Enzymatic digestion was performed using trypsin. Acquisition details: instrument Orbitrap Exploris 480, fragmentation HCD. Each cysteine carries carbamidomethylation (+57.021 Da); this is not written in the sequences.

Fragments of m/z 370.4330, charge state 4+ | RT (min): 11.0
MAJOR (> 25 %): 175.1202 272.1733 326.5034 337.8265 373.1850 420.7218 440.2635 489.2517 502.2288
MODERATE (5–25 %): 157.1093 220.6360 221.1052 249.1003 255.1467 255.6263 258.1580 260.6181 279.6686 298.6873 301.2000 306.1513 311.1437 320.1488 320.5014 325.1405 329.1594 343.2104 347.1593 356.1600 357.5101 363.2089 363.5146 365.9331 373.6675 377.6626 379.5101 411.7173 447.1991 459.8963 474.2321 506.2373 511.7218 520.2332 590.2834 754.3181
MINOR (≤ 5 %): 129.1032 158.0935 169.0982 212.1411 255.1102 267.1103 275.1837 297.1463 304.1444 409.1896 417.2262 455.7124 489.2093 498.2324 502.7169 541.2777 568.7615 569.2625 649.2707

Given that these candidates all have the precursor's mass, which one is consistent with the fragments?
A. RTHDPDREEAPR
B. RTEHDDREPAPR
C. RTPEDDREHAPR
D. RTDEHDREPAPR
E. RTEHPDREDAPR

It's D: RTDEHDREPAPR. Number of matched b and y ions: 7 for A, 17 for B, 7 for C, 21 for D and 6 for E.

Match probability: 0.99
Fragment assignments: 373.1850 (b3); 420.7218 (y7 2+); 272.1733 (y2); 440.2635 (y4); 326.5034 (y8 3+); 489.2517 (y8 2+); 175.1202 (y1); 502.2288 (b4); 363.2089 (y6 2+); 520.2332 (b8 2+); 347.1593 (b8 3+); 255.1467 (y2-NH3); 474.2321 (a4); 379.5101 (b9 3+); 343.2104 (y3); 365.9331 (precursor-H2O 4+); 320.1488 (b5 2+); 311.1437 (b5-H2O 2+); 447.1991 (b7-NH3 2+); 258.1580 (b2); 356.1600 (b3-NH3); 249.1003 (internal EH-H2O); 511.7218 (b8-NH3 2+); 411.7173 (y7-H2O 2+); 220.6360 (y4 2+); 754.3181 (b6); 377.6626 (b6 2+); 157.1093 (y1-H2O); 569.2625 (b9 2+ M+1); 304.1444 (b7 3+); 158.0935 (y1-NH3); 455.7124 (b7 2+); 568.7615 (b9 2+); 169.0982 (internal PA); 498.2324 (internal DREP); 267.1103 (internal EH)